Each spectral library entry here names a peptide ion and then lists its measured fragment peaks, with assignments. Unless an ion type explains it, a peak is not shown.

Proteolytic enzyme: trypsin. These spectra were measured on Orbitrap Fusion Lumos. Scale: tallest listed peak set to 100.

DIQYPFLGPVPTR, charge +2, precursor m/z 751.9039
101.071	7	Imm-Q
136.076	2	Imm-Y
175.119	2	y1
201.123	25	a2
217.134	2	int(PF-CO)
229.118	13	b2
245.128	3	int(PF)
264.134	5	int(QY-CO)
292.128	2	int(QY)
339.165	1	b3-H2O
356.192	2	y3-NH3
357.175	24	b3
358.214	1	int(PFL)
373.219	8	y3
520.238	4	b4
569.340	6	y5
611.355	2	int(PFLGPV)
626.361	20	y6
739.446	8	y7
886.515	6	y8
966.541	1	y9-NH3
983.565	100	y9
1146.628	26	y10
1257.664	1	y11-NH3
1274.686	5	y11
Estimated confidence: high, 99%

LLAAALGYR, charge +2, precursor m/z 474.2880
115.086	1	int(AA-CO)
136.075	1	Imm-Y
143.081	2	int(AA)
157.133	3	int(LA-CO)
158.092	2	y1-NH3
175.118	5	y1
185.128	3	int(LA)
199.180	40	a2
214.118	4	int(AAA)
227.175	20	b2
256.165	3	int(LAA)
298.210	7	b3
321.156	2	y2-NH3
327.202	2	int(LAAA)
338.183	2	y2
369.250	1	b4
378.175	4	y3-NH3
395.203	9	y3
491.261	3	y4-NH3
508.287	10	y4
562.301	2	y5-NH3
579.324	17	y5
650.360	26	y6
704.372	2	y7-NH3
721.399	100	y7
834.480	13	y8
Estimated confidence: high, 99%

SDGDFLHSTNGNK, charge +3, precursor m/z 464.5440
110.071	29	Imm-H
120.081	48	Imm-F
129.102	54	y1-H2O
130.086	10	y1-NH3
131.081	15	y2++
147.113	16	y1
173.056	5	int(DG)
175.071	37	a2
203.066	32	b2
225.098	5	int(HS)
251.150	6	int(LH)
261.156	7	y2
288.081	16	int(DGD)
318.177	6	y3
320.124	19	int(GDF)
398.217	4	int(FLH)
432.222	7	y4
435.148	4	int(DGDF)
533.266	14	y5
603.274	6	y6-NH3
620.298	53	y6
652.793	7	y12++
739.351	8	y7-H2O
740.336	15	y7-NH3
757.357	100	y7
870.442	26	y8
1017.507	16	y9
1132.526	5	y10
1171.548	9	y11-H2O
1189.559	34	y11
1286.567	12	y12-H2O
Estimated confidence: high, 99%

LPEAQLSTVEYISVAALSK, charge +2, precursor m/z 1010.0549
136.075	42	Imm-Y
183.149	28	a2
199.106	27	int(PE-CO)
211.143	41	b2
227.102	31	int(PE)
234.145	42	y2
298.140	62	int(PEA)
347.229	25	y3
383.227	26	a4
411.223	35	b4
426.198	100	int(PEAQ)
489.306	54	y5
511.286	33	a5
539.282	80	b5
675.403	60	y7
1068.552	35	b10
1231.615	31	b11
Estimated confidence: high, 99%